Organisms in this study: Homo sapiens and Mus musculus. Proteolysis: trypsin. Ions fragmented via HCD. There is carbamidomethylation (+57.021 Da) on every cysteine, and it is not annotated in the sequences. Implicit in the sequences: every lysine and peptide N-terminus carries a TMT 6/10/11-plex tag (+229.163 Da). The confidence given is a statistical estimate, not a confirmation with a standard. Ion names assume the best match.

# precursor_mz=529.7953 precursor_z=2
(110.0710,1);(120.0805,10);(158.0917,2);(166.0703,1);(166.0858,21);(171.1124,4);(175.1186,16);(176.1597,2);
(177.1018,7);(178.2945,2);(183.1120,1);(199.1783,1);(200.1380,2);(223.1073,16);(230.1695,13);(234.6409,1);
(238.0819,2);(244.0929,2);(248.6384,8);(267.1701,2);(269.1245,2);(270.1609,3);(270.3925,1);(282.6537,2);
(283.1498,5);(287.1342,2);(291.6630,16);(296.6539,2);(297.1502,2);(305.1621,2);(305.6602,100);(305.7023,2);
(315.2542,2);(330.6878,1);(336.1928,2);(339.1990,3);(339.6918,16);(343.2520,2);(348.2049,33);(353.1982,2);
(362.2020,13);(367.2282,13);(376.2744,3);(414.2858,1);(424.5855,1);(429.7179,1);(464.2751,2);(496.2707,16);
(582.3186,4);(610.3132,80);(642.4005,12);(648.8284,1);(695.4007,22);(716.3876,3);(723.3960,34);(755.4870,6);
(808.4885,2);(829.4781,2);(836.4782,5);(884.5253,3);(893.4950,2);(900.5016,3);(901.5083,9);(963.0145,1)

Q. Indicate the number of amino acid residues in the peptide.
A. Peptide length = 7 residues.

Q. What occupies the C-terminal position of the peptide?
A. Phenylalanine, F.

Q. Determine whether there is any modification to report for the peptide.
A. No.

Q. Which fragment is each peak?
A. 610.3132 -> b3; 723.3960 -> b4; 695.4007 -> a4; 166.0858 -> y1; 496.2707 -> b2; 223.1073 -> y2; 362.2020 -> b4^2; 367.2282 -> b1; 230.1695 -> intact tag; 120.0805 -> imm. F; 836.4782 -> b5; 582.3186 -> a3; 808.4885 -> a5; 893.4950 -> b6; 353.1982 -> b4-18^2; 336.1928 -> y3; 110.0710 -> imm. H

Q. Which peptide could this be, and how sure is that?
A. HENILGF, very strong